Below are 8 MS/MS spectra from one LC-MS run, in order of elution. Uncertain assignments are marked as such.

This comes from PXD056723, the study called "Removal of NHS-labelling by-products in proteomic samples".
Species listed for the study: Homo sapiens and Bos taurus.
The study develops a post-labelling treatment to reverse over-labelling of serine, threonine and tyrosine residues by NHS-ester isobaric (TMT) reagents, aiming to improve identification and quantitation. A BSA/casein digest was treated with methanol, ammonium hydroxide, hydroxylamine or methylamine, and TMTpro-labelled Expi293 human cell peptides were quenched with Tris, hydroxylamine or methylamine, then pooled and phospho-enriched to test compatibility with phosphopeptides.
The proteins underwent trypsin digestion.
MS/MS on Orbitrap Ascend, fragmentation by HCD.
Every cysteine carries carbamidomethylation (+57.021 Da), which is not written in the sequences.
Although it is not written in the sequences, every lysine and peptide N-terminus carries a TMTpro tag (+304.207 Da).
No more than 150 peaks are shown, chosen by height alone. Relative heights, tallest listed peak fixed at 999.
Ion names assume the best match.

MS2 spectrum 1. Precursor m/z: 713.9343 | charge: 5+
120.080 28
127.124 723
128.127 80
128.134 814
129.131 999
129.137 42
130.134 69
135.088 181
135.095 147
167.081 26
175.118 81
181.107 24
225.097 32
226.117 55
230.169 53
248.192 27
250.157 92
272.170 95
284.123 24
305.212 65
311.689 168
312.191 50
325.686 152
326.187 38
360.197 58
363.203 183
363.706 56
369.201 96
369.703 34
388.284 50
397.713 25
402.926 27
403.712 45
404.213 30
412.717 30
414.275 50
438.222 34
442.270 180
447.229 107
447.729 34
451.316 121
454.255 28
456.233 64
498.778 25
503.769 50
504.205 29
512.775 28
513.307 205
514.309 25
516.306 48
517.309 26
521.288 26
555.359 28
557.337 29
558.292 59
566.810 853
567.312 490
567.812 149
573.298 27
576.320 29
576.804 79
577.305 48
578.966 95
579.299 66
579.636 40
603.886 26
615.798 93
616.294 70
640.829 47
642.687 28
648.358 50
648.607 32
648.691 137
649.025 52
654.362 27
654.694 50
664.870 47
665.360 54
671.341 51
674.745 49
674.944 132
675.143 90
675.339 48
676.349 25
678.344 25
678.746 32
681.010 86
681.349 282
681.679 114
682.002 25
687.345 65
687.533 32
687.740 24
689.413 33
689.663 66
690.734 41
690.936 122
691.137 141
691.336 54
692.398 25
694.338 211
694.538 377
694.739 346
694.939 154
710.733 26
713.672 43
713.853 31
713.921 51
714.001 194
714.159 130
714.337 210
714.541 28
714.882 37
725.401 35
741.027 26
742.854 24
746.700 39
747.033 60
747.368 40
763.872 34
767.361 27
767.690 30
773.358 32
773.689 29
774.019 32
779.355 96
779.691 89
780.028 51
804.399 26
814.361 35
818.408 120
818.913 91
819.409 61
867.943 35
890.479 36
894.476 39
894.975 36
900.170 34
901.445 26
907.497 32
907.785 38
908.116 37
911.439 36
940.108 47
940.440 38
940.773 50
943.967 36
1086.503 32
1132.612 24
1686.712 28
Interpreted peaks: 120.080 [Imm-F]; 127.124 [reporter]; 128.127 [reporter]; 128.134 [reporter]; 129.131 [reporter]; 129.137 [reporter]; 130.134 [reporter]; 175.118 [y1]; 225.097 [internal HS]; 226.117 [internal PQ]; 250.157 [y4++]; 272.170 [y2]; 305.212 [cleaved tag]; 325.686 [b3++]; 326.187 [b3++ isotope]; 360.197 [b4-H2O++]; 363.203 [y6++]; 363.706 [y6++ isotope]; 369.201 [b4++]; 369.703 [b4++ isotope]; 397.713 [y7-H3PO4++]; 403.712 [b5-H2O++]; 404.213 [b5-H2O++ isotope]; 412.717 [b5++]; 414.275 [a1]; 442.270 [b1]; 447.229 [b6-H2O++]; 447.729 [b6-H2O++ isotope]; 454.255 [y8-H3PO4++]; 456.233 [b6++]; 503.769 [b7-H2O++]; 504.205 [internal PSFGD]; 512.775 [b7++]; 513.307 [b2]; 514.309 [b2 isotope]; 566.810 [y10-H3PO4++]; 567.312 [y10-H3PO4++ isotope]; 567.812 [y10-H3PO4++ 2nd isotope]; 576.804 [b8++]; 577.305 [b8++ isotope]; 615.798 [y10++]; 616.294 [y10++ isotope]; 640.829 [b9++]; 694.338 [precursor-H3PO4^5]; 694.538 [precursor-H3PO4^5 isotope]; 694.739 [precursor-H3PO4^5 2nd isotope]; 694.939 [precursor-H3PO4^5 3rd isotope]; 725.401 [y6]; 779.355 [b19+++]; 779.691 [b19+++ isotope]; 780.028 [b19+++ 2nd isotope]; 818.408 [y15-H3PO4++]; 818.913 [y15-H3PO4++ isotope]; 819.409 [y15-H3PO4++ 2nd isotope]; 867.943 [b14-H3PO4++]; 907.497 [y8-H3PO4]; 1132.612 [y10-H3PO4]
Sequence: HAHSSSLQQAASRS[Phospho]PSFGDPQLS[Phospho]PEARPR
Probability correct: 85%
Other contenders: HAHSSSLQQAAS[Phospho]RSPSFGDPQLS[Phospho]PEARPR, probability 15%
The fragments leave the site open.

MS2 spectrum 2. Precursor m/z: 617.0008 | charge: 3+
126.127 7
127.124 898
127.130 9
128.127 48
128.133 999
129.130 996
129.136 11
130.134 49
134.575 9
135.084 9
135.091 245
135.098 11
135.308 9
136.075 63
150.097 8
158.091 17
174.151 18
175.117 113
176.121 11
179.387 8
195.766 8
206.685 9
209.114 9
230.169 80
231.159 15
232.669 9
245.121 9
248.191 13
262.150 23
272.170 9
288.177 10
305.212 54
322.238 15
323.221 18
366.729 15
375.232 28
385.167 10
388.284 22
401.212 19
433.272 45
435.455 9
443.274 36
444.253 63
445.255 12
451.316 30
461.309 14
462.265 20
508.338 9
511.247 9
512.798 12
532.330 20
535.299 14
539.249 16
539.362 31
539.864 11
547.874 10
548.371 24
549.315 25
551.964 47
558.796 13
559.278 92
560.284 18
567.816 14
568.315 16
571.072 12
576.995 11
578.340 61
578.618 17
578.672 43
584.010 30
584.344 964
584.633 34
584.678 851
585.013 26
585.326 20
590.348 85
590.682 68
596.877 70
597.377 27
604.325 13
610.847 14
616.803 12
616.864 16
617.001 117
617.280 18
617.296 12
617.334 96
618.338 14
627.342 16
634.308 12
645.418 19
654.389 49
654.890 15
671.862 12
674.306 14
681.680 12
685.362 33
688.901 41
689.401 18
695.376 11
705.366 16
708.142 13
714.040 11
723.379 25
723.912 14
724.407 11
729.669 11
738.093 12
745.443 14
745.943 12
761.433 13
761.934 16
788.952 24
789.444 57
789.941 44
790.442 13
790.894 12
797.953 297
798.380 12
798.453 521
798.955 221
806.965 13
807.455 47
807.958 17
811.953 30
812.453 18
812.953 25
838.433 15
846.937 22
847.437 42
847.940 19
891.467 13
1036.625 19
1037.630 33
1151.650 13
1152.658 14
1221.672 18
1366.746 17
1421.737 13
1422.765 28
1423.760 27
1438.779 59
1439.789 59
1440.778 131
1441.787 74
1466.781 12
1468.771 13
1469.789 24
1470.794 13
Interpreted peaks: 126.127 [reporter]; 127.124 [reporter]; 127.130 [reporter]; 128.127 [reporter]; 128.133 [reporter]; 129.130 [reporter]; 129.136 [reporter]; 130.134 [reporter]; 158.091 [y1-NH3]; 175.117 [y1]; 176.121 [y1 isotope]; 245.121 [y2-NH3]; 262.150 [y2]; 305.212 [cleaved tag]; 375.232 [y3]; 433.272 [b1]; 444.253 [y4-H3PO4]; 445.255 [y4-H3PO4 isotope]; 532.330 [b2]; 539.362 [b4++]; 539.864 [b4++ isotope]; 559.278 [y5-H3PO4]; 560.284 [y5-H3PO4 isotope]; 584.344 [precursor-H3PO4+++]; 584.678 [precursor-H3PO4+++ isotope]; 585.013 [precursor-H3PO4+++ 2nd isotope]; 596.877 [b5++]; 597.377 [b5++ isotope]; 617.001 [precursor+++]; 617.334 [precursor+++ isotope]; 645.418 [b3]; 654.389 [b6++]; 654.890 [b6++ isotope]; 674.306 [y6-H3PO4]; 688.901 [b7-H3PO4++]; 689.401 [b7-H3PO4++ isotope]; 745.443 [b8-H3PO4++]; 745.943 [b8-H3PO4++ isotope]; 788.952 [b9-H3PO4++]
Sequence: QVLKDDS[Phospho]LSR
Probability correct: 99%
Other contenders: -

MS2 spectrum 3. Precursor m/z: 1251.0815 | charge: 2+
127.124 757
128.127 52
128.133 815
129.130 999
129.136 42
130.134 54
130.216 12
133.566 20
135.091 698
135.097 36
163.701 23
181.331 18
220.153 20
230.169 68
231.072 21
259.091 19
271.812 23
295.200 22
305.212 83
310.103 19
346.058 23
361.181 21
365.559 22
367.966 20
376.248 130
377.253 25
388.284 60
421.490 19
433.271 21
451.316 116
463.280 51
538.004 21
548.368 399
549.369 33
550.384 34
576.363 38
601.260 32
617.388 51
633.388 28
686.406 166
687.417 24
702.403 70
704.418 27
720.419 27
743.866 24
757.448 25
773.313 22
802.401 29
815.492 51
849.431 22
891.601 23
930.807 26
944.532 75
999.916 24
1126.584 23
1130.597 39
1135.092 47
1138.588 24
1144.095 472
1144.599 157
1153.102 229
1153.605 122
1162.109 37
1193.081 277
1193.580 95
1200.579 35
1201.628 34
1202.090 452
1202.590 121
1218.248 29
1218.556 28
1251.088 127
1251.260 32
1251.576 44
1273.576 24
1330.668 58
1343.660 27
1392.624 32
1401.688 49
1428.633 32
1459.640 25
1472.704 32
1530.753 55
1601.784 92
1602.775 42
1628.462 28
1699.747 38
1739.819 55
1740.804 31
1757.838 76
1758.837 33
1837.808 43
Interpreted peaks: 127.124 [reporter]; 128.127 [reporter]; 128.133 [reporter]; 129.130 [reporter]; 129.136 [reporter]; 130.134 [reporter]; 305.212 [cleaved tag]; 376.248 [b1]; 377.253 [b1 isotope]; 451.316 [y1]; 463.280 [b2]; 548.368 [y2]; 549.369 [y2 isotope]; 576.363 [b3]; 617.388 [y3-H3PO4]; 633.388 [b4]; 702.403 [b5-H3PO4]; 704.418 [y4-H3PO4]; 802.401 [y4]; 815.492 [b6-H3PO4]; 944.532 [b7-H3PO4]; 1130.597 [b9-H3PO4]; 1201.628 [b10-H3PO4]; 1202.090 [precursor-H3PO4++]; 1202.590 [precursor-H3PO4++ isotope]; 1273.576 [y9]; 1330.668 [b11-H3PO4]; 1401.688 [b12-H3PO4]; 1428.633 [b11]; 1459.640 [y11]; 1530.753 [b13-H3PO4]; 1601.784 [b14-H3PO4]; 1602.775 [b14-H3PO4 isotope]; 1699.747 [b14]
Sequence: ASLGS[Phospho]LEGEAEAEASS[Phospho]PK
Probability correct: 95%
Other contenders: -

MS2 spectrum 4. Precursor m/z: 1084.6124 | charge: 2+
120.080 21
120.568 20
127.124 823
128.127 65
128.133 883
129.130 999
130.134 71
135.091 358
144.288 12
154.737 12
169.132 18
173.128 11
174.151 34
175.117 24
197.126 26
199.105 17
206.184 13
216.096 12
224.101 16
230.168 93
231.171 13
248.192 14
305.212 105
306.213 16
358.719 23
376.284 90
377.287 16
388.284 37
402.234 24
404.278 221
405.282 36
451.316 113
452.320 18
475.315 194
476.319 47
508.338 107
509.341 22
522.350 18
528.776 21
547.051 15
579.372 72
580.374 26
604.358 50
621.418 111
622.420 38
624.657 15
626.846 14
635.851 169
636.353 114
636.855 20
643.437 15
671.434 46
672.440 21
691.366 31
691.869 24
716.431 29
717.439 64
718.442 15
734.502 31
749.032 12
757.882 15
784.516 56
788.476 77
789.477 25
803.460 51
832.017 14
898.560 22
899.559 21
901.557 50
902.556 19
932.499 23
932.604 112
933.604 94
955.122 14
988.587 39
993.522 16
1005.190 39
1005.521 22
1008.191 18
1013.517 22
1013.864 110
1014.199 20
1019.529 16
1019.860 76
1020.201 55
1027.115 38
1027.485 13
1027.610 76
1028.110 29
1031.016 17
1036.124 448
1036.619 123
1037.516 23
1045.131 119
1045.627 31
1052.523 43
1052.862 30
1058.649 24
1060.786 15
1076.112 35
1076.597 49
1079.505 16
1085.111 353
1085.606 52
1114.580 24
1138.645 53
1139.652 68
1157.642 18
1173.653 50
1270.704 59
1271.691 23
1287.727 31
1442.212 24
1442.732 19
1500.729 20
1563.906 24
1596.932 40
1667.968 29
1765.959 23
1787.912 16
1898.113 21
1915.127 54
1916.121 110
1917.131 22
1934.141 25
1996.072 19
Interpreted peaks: 127.124 [reporter]; 128.127 [reporter]; 128.133 [reporter]; 129.130 [reporter]; 130.134 [reporter]; 305.212 [cleaved tag]; 306.213 [cleaved tag isotope]; 376.284 [a1]; 377.287 [a1 isotope]; 404.278 [b1]; 405.282 [b1 isotope]; 451.316 [y1]; 452.320 [y1 isotope]; 475.315 [b2]; 476.319 [b2 isotope]; 508.338 [y2]; 509.341 [y2 isotope]; 621.418 [y3]; 622.420 [y3 isotope]; 643.437 [a4]; 671.434 [b4]; 672.440 [b4 isotope]; 734.502 [y4]; 784.516 [b5]; 898.560 [b6]; 899.559 [b6 isotope]; 932.604 [y6]; 933.604 [y6 isotope]; 1058.649 [y8-H3PO4]; 1138.645 [b9-H3PO4]; 1139.652 [b9-H3PO4 isotope]
Sequence: VAPVINNGS[Phospho]PTILGK
Probability correct: 99%
Other contenders: -

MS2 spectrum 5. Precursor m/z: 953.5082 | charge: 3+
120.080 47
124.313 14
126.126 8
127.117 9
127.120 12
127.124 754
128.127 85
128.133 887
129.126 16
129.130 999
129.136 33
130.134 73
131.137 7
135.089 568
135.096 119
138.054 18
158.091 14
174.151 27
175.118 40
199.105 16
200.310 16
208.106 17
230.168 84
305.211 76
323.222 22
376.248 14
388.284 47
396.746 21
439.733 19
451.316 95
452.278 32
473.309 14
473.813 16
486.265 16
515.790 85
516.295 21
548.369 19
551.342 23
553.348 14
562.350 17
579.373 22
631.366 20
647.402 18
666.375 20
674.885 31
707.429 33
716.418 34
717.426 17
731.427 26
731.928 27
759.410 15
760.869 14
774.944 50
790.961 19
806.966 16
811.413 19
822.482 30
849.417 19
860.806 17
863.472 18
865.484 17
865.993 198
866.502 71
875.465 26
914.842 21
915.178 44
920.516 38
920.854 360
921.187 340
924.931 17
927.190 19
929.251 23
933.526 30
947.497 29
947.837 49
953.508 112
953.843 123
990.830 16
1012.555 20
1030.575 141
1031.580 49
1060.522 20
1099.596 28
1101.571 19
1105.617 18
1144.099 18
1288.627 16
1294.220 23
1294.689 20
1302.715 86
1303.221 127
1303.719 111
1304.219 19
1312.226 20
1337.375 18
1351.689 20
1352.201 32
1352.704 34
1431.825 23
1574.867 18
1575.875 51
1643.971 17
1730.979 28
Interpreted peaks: 120.080 [Imm-F]; 126.126 [reporter]; 127.120 [reporter]; 127.124 [reporter]; 128.127 [reporter]; 128.133 [reporter]; 129.126 [reporter]; 129.130 [reporter]; 129.136 [reporter]; 130.134 [reporter]; 131.137 [reporter]; 305.211 [cleaved tag]; 451.316 [y1]; 452.278 [b1]; 515.790 [y6++]; 516.295 [y6++ isotope]; 551.342 [b2]; 562.350 [y2-NH3]; 579.373 [y2]; 631.366 [b5++]; 647.402 [internal VDK]; 666.375 [b3]; 674.885 [b6++]; 707.429 [y3]; 731.427 [b7++]; 731.928 [b7++ isotope]; 774.944 [b8++]; 822.482 [b9-H2O++]; 865.993 [b10-H3PO4++]; 866.502 [b10-H3PO4++ isotope]; 920.854 [precursor-H3PO4+++]; 921.187 [precursor-H3PO4+++ isotope]; 933.526 [y5]; 953.508 [precursor+++]; 953.843 [precursor+++ isotope]; 1012.555 [y6-H2O]; 1030.575 [y6]; 1031.580 [y6 isotope]; 1099.596 [y7-H3PO4]; 1105.617 [y14-H3PO4++]; 1730.979 [b10-H3PO4]
Sequence: FVDKYSISLS[Phospho]PPEQQK
Probability correct: 95%
Other contenders: -

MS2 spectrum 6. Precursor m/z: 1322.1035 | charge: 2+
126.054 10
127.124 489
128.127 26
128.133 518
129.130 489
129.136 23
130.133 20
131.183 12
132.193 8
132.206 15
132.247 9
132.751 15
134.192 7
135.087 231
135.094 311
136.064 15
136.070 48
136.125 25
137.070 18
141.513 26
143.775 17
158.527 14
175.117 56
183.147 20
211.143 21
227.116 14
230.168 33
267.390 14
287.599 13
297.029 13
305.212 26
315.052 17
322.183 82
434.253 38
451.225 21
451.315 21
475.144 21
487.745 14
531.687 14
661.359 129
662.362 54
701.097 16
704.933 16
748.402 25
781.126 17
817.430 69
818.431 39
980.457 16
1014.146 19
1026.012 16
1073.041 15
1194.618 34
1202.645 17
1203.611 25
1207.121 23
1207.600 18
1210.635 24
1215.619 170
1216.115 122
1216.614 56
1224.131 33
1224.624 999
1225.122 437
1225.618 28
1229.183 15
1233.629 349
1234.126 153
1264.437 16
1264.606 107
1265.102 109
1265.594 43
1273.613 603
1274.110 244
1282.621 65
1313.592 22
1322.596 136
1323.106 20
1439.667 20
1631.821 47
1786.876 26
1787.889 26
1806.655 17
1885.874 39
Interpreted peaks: 127.124 [reporter]; 128.127 [reporter]; 128.133 [reporter]; 129.130 [reporter]; 129.136 [reporter]; 130.133 [reporter]; 175.117 [y1]; 305.212 [cleaved tag]; 322.183 [y2]; 434.253 [b1]; 451.225 [y3]; 661.359 [y5]; 662.362 [y5 isotope]; 748.402 [b4]; 817.430 [b5-H3PO4]; 818.431 [b5-H3PO4 isotope]; 1264.606 [b8-NH3]; 1313.592 [precursor-NH3++]
Sequence: ELSNS[Phospho]PLRENSFGS[Phospho]PLEFR
Probability correct: 75%
Other contenders: another sequence or form, probability 25%

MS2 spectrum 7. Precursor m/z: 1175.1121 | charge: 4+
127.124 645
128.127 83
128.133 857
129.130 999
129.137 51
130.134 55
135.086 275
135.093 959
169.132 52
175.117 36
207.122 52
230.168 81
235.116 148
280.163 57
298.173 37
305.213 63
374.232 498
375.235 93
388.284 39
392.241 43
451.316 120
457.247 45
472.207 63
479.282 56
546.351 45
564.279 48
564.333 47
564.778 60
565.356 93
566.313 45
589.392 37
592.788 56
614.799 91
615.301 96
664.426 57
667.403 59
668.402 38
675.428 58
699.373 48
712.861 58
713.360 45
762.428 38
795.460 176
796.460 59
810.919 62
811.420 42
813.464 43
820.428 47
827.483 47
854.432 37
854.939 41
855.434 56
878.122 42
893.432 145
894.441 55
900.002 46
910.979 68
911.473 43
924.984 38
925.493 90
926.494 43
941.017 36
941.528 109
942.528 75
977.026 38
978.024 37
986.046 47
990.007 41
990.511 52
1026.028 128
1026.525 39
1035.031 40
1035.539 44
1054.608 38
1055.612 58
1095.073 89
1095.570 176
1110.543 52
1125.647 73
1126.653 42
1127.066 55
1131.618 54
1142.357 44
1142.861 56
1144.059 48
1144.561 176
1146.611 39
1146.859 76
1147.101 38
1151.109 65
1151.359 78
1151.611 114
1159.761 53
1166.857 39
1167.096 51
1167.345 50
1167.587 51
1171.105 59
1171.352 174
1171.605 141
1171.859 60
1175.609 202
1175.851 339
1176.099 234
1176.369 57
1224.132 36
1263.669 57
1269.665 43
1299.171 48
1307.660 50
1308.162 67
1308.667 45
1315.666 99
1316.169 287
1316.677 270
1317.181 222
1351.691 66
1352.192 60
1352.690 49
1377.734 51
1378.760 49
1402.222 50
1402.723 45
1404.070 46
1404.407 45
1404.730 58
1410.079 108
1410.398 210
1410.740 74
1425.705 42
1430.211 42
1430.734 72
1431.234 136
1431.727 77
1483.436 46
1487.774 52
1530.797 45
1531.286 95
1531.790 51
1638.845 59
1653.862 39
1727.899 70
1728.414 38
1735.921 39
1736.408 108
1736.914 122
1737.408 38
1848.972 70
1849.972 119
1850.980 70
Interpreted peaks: 127.124 [reporter]; 128.127 [reporter]; 128.133 [reporter]; 129.130 [reporter]; 129.137 [reporter]; 130.134 [reporter]; 280.163 [internal TPV-H2O]; 298.173 [internal TPV]; 305.213 [cleaved tag]; 451.316 [y1]; 472.207 [b1]; 564.279 [b7++]; 564.778 [b7++ isotope]; 565.356 [y2]; 614.799 [b8++]; 615.301 [b8++ isotope]; 664.426 [y3]; 667.403 [b4-H3PO4]; 668.402 [b4-H3PO4 isotope]; 712.861 [b10++]; 713.360 [b10++ isotope]; 795.460 [b5-H3PO4]; 796.460 [b5-H3PO4 isotope]; 810.919 [b12-H2O++]; 811.420 [b12-H2O++ isotope]; 827.483 [y4]; 854.432 [b13-H2O++]; 854.939 [b13-H2O++ isotope]; 855.434 [b13-H2O++ 2nd isotope]; 893.432 [b5]; 894.441 [b5 isotope]; 910.979 [b14-H2O++]; 911.473 [b14-H2O++ isotope]; 924.984 [y13++]; 941.528 [y5]; 942.528 [y5 isotope]; 990.007 [b16-H2O++]; 990.511 [b16-H2O++ isotope]; 1026.028 [b17-NH3++]; 1026.525 [b17-NH3++ isotope]; 1054.608 [y6]; 1125.647 [y7]; 1126.653 [y7 isotope]; 1167.096 [y17++]; 1315.666 [y20++]; 1316.169 [y20++ isotope]; 1316.677 [y20++ 2nd isotope]; 1317.181 [y20++ 3rd isotope]; 1430.211 [y23++]; 1848.972 [y13]; 1849.972 [y13 isotope]; 1850.980 [y13 2nd isotope]
Sequence: S[Phospho]PPVQPHTPVTISLGTAPSLQNNQPVEFNHAINYVNK
Probability correct: 99%
Other contenders: -

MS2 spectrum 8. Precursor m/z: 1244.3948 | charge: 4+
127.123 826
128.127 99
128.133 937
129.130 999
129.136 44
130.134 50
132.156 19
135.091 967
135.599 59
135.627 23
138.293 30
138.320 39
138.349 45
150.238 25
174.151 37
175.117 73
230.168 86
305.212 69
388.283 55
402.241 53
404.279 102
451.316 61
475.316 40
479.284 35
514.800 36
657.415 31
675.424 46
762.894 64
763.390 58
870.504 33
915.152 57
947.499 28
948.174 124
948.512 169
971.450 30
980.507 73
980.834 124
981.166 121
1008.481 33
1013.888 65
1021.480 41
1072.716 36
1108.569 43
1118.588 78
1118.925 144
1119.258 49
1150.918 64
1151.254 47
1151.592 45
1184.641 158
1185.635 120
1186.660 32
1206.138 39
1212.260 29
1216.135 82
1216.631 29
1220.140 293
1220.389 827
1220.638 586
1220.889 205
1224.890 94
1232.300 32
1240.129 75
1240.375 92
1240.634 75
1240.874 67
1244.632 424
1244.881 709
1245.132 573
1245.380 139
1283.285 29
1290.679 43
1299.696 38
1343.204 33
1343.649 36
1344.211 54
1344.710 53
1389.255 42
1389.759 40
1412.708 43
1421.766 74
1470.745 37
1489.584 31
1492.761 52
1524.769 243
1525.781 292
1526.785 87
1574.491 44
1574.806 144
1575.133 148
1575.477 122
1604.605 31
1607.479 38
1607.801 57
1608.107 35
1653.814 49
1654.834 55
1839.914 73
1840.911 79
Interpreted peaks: 127.123 [reporter]; 128.127 [reporter]; 128.133 [reporter]; 129.130 [reporter]; 129.136 [reporter]; 130.134 [reporter]; 175.117 [y1]; 305.212 [cleaved tag]; 402.241 [y3]; 404.279 [b1]; 475.316 [b2]; 762.894 [y12++]; 763.390 [y12++ isotope]; 870.504 [y7]; 947.499 [b18+++]; 980.507 [b19+++]; 980.834 [b19+++ isotope]; 981.166 [b19+++ 2nd isotope]; 1008.481 [b7-H3PO4]; 1150.918 [b23+++]; 1151.254 [b23+++ isotope]; 1151.592 [b23+++ 2nd isotope]; 1184.641 [y9]; 1185.635 [y9 isotope]; 1240.129 [precursor-NH3++++]; 1240.375 [precursor-NH3++++ isotope]; 1240.634 [precursor-NH3++++ 2nd isotope]; 1389.255 [y20++]; 1389.759 [y20++ isotope]; 1524.769 [y12]; 1525.781 [y12 isotope]; 1526.785 [y12 2nd isotope]; 1653.814 [y13]; 1839.914 [y14]; 1840.911 [y14 isotope]
Sequence: VAYEGS[Phospho]DSEKGEGAEPLKVPVWEPQDWQQQLVNIR
Probability correct: 45%
Other contenders: VAY[Phospho]EGSDSEKGEGAEPLKVPVWEPQDWQQQLVNIR, probability 30%; VAYEGSDS[Phospho]EKGEGAEPLKVPVWEPQDWQQQLVNIR, probability 15%
The fragments leave the site open.